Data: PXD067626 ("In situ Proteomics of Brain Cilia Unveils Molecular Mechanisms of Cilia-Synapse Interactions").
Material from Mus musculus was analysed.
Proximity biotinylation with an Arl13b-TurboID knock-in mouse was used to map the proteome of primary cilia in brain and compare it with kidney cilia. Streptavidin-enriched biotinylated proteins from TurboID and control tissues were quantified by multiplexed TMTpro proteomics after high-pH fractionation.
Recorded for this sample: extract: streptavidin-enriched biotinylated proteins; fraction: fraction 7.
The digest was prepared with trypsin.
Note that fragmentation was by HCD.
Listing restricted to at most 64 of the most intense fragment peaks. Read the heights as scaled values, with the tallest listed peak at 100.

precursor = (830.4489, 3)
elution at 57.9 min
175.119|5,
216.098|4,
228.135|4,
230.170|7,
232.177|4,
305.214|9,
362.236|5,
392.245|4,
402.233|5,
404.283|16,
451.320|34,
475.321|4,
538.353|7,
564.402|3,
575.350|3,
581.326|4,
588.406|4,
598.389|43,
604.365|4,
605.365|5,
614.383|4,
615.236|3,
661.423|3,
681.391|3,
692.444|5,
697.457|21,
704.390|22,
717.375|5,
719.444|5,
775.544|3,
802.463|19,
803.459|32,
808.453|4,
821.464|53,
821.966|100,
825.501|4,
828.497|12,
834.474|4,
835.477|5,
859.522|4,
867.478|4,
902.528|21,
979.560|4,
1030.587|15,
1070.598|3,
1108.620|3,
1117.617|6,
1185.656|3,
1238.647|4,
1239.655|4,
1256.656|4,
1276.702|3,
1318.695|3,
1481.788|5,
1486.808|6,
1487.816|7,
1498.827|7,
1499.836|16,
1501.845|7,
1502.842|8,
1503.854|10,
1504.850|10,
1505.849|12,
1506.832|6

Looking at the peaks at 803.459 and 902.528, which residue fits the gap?
The step is 99.069; valine (V) has residue mass 99.068 and matches it.

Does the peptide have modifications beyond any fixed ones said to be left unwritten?
Yes, the peptide is modified: a TMTpro tag on the N-terminus and a TMTpro tag on K17.

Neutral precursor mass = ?
From (m/z − 1.00728) × 3 we get 2488.325 Da.

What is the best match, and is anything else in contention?
(tmtpro)-VNGEVVQSSNTNQMVFK(tmtpro)
Chance of being right: 99%

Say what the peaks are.
  305.21 intact tag
  404.28 b1
  451.32 y1
  575.35 b3
  598.39 y2
  697.46 y3
  704.39 b4
  803.46 b5
  828.50 y4
  902.53 b6
  1030.59 b7
  1070.60 y6
  1117.62 b8
  1318.70 b10